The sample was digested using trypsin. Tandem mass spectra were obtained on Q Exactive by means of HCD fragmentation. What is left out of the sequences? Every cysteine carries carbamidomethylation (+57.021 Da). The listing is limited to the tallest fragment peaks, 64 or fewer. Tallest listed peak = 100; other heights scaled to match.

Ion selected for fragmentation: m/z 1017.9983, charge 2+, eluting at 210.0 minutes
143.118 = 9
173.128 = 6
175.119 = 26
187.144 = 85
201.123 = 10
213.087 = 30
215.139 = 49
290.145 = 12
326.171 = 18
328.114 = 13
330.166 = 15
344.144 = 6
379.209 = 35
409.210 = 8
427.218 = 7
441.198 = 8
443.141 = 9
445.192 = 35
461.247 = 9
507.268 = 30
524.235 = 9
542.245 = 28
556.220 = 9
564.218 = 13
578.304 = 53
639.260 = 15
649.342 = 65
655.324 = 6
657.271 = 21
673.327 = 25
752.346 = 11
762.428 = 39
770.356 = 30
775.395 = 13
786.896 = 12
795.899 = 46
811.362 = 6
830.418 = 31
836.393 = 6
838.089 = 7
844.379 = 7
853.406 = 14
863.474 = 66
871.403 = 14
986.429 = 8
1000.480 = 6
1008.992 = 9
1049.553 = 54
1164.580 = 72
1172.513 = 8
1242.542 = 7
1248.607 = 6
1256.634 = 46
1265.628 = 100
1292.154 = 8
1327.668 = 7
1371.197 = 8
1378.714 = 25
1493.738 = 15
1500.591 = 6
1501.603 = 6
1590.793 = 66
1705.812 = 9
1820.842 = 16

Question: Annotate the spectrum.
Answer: 175.119 [y1], 379.209 [y3], 507.268 [y4], 578.304 [y5], 649.342 [y6], 762.428 [y7], 863.474 [y8], 1049.553 [y9], 1164.580 [y10], 1265.628 [y11], 1378.714 [y12], 1493.738 [y13], 1590.793 [y14], 795.899 [y14++], 1705.812 [y15], 853.406 [y15++], 1820.842 [y16], 215.139 [b2], 330.166 [b3], 445.192 [b4], 542.245 [b5], 657.271 [b6], 770.356 [b7], 871.403 [b8], 986.429 [b9], 1172.513 [b10], 1248.607 [y11-NH3], 786.896 [y14-H2O++], 524.235 [b5-H2O], 639.260 [b6-H2O], 752.346 [b7-H2O], 187.144 [a2], 1008.992 [prec-H2O++], 213.087 [int. DP], 326.171 [int. PDL], 328.114 [int. DDP], 344.144 [int. LDD], 427.218 [int. PDLT], 441.198 [int. LDDP], 443.141 [int. DDPD]

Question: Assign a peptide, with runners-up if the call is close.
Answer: TLDDPDLTDWTLAAQGFR [0.90]

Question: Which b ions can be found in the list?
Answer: b2, b3, b4, b5, b6, b7, b8, b9 and b10.

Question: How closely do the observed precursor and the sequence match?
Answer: theoretical_mz=1017.9920; error=+6.2 ppm.

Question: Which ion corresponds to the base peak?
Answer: The peak at m/z 1265.628 belongs to y11, i.e. the last 11 residues (TDWTLAAQGFR), charge 1+.

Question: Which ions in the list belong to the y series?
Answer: y1, y3, y4, y5, y6, y7, y8, y9, y10, y11, y12, y13, y14, y15 and y16.